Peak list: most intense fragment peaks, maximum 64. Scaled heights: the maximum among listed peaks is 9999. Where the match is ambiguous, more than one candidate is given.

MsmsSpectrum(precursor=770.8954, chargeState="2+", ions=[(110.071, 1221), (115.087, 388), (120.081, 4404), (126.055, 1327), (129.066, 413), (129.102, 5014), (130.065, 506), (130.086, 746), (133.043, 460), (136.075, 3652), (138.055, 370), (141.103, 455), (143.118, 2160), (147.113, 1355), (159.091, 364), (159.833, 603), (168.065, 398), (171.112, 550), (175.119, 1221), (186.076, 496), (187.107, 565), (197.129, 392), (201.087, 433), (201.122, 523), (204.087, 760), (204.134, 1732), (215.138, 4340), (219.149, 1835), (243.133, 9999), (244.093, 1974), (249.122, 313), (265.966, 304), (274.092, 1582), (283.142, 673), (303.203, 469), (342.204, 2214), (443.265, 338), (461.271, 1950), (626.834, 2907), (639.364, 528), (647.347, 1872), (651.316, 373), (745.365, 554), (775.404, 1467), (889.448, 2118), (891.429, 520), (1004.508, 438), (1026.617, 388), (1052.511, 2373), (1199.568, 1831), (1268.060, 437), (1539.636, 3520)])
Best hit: LEVFYNGAWGTVGK
Certainty: 0.99
Other candidates: none
Modifications: none | Elemental formula: C73H105N17O20 | Precursor error: +2.6 ppm | Matched intensity: 63% | Protein: Scavenger receptor cysteine-rich type 1 protein M130 (CD163, Q86VB7) | Organism: Homo sapiens | Order taken from the database: L1-E2, G7-A8, G10-T11
Fragment ions: b2 at 243.133 | y1-H2O at 129.102 | imm. F at 120.081 | a2 at 215.138 | imm. Y at 136.075 | y10 at 1052.511 | b3 at 342.204 | y9 at 889.448 | y5 at 461.271 | y6 at 647.347 | y11 at 1199.568 | y2 at 204.134 | y8 at 775.404 | y1 at 147.113 | y1-NH3 at 130.086 | y2-NH3 at 187.107 | int TV at 201.122 | y3 at 303.203 | int GA at 129.066 | imm. W at 159.091 | y5-H2O at 443.265

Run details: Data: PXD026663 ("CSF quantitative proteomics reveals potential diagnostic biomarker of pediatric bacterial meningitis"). The sample was sourced from Homo sapiens. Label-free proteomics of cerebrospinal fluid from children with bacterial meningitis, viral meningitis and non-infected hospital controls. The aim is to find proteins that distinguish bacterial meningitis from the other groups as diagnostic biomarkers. Conditions of this sample: material: cerebrospinal fluid. Protease used: trypsin. Data were collected on Q Exactive. Processing: isotope clusters collapsed and converted to charge 1; other peaks left as measured.